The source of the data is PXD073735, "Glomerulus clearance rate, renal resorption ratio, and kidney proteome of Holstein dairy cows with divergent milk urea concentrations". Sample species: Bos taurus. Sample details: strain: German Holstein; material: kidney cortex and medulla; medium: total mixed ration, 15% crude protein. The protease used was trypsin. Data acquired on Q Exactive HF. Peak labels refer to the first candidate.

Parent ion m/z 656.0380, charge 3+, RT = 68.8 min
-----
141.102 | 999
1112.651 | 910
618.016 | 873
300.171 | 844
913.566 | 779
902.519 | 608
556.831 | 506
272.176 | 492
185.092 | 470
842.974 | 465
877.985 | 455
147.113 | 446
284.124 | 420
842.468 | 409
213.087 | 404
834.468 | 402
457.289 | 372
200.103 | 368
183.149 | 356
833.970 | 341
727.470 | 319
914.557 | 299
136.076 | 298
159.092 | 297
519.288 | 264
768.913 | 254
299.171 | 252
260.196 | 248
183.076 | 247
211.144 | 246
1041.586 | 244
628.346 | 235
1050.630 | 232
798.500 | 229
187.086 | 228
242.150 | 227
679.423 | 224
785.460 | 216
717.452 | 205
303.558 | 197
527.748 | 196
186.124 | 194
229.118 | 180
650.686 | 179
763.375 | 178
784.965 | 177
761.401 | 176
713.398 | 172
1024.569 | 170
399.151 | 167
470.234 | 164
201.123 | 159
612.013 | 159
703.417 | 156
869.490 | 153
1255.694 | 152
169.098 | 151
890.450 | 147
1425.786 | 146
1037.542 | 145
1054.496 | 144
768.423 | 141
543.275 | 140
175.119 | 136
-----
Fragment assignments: 147.11 -> y1 +K, 260.20 -> y2 +I, 727.47 -> y6, 798.50 -> y7 +A, 1041.59 -> y9 +QD, 1255.69 -> y11 +DV, 628.35 -> y11 2+, 1425.79 -> y13 +GI, 713.40 -> y13 2+, 833.97 -> y15 2+ +LQ, 300.17 -> b2 +LW, 1024.57 -> y9-NH3, 768.42 -> y14-H2O 2+, 768.91 -> y14-NH3 2+, 272.18 -> a2, 284.12 -> internal-DAP, 299.17 -> internal-LQG, 159.09 -> imm W, 834.47 -> y15 2+ M+1
Sequence: LWLQGIDVQDAPLKEIK
Assignment confidence: 0.99
Modified residues: none | Elemental formula: C91H148N22O26 | Calculated monoisotopic mass: 1965.0935 Da | Error: -0.7 ppm | Backbone bonds with an ion: 8 of 16 | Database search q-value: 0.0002 | Source protein: protein-tyrosine-phosphatase (PTPRM, E1BPU9) | Location: 218-234 | Taxon: Bos taurus | Measured neutral mass: 1965.092 Da | Order taken from the database: L1-W2, L3-Q4, G5-I6, D7-V8, Q9-D10, P12-E15